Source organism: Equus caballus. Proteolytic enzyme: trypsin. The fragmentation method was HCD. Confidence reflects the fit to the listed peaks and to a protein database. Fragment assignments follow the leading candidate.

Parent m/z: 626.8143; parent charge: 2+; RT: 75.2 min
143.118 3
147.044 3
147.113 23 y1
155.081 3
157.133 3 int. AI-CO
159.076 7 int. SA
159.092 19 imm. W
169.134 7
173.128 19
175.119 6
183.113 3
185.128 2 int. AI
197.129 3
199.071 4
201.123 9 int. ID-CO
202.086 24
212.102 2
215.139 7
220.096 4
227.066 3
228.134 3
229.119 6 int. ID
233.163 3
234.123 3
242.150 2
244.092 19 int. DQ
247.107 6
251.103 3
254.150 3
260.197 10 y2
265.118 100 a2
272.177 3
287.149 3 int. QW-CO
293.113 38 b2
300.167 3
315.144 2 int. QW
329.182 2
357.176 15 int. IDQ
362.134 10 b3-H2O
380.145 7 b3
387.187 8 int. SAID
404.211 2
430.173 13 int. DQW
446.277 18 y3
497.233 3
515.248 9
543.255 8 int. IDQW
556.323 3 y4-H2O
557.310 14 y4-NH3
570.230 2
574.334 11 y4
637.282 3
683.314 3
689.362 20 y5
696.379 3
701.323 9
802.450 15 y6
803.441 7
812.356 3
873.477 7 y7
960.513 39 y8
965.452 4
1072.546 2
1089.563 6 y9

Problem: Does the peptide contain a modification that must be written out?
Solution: No.

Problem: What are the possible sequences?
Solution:
#1 YESAIDQWLK, probability 99%

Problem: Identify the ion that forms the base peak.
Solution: m/z 265.118, ion a2, the first 2 residues (YE), charge 1+, minus CO.